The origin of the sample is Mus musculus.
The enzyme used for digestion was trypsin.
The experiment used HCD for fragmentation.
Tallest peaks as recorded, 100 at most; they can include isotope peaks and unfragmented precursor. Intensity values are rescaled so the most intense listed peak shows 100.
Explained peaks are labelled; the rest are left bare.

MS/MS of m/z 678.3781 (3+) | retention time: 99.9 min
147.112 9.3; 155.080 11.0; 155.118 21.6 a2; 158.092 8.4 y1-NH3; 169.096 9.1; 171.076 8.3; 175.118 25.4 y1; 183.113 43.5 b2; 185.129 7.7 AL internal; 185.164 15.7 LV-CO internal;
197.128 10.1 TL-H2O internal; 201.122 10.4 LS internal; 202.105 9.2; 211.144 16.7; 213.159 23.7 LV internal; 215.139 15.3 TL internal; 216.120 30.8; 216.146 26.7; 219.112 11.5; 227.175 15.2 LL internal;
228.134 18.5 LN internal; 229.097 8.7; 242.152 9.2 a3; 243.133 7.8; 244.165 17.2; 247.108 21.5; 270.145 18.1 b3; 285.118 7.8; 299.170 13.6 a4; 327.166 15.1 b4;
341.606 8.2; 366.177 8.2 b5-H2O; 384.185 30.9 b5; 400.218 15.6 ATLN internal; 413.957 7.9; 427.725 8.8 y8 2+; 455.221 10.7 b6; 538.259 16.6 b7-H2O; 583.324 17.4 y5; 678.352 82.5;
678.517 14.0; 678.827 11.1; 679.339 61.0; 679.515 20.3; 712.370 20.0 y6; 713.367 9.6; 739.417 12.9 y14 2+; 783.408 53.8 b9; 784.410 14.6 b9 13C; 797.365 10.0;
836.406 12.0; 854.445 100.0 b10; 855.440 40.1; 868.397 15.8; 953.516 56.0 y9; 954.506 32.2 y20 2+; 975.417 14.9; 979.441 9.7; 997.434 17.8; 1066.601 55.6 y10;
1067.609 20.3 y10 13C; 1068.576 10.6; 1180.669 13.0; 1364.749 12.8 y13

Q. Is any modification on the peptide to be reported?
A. Yes, as follows: an acetaldehyde adduct on the N-terminus.

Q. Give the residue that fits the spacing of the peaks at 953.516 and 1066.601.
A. Peak-to-peak difference 113.085; matches leucine or isoleucine (L/I), residue mass 113.084.

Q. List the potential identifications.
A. (+26.02)-VGSGGATLNALLVAAEHLSAR 85%

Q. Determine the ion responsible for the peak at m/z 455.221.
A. Assignment for m/z 455.221: b6, i.e. the first 6 residues (VGSGGA), charge 1+.

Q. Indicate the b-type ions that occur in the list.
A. b2, b3, b4, b5, b6, b9 and b10.